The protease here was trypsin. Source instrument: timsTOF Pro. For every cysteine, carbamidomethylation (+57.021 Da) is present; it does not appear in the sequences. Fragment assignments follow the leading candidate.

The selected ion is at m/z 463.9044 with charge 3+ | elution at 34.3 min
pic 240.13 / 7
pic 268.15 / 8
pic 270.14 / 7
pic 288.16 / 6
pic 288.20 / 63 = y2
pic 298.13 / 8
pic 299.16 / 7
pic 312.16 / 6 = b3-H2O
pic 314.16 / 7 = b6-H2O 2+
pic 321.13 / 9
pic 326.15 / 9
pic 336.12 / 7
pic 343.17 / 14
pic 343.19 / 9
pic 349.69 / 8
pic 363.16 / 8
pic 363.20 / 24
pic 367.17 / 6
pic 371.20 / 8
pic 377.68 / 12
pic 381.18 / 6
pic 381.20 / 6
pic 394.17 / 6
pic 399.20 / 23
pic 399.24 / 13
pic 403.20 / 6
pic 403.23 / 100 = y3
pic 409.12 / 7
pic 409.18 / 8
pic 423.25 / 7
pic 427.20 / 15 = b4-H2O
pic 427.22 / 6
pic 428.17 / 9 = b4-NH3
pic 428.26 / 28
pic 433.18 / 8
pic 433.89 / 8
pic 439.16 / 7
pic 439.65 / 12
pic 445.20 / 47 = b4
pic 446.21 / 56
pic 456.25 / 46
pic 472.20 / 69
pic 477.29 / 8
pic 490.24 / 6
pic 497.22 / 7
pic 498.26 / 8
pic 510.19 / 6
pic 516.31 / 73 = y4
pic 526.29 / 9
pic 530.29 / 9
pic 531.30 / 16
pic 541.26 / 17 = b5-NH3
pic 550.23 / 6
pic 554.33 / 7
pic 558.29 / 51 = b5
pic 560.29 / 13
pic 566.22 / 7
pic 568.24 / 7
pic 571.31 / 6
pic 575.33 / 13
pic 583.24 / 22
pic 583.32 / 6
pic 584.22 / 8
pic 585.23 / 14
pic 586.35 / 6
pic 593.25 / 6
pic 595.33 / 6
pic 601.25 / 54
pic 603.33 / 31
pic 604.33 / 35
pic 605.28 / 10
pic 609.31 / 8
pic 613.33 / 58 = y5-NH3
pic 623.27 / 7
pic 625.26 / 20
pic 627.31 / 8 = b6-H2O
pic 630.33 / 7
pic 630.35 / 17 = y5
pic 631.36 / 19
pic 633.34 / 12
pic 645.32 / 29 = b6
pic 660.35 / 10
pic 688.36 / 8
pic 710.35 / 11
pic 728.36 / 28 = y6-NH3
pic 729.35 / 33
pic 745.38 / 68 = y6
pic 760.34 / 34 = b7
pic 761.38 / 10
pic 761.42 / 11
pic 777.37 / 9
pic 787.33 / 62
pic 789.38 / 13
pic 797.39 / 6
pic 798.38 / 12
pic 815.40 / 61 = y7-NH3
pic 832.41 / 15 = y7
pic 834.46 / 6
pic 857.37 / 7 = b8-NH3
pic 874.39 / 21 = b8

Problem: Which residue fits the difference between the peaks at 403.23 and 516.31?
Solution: The gap equals 113.08 and corresponds to leucine or isoleucine (L/I), which has a residue mass of 113.08.

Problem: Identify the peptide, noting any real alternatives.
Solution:
- KNSDISDNLDLR | 99%

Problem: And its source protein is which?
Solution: DUF3300 domain-containing protein (BKM63_23170, A0A1J7CDX0), residues 29 to 40 (other genes whose proteins hold it: 1).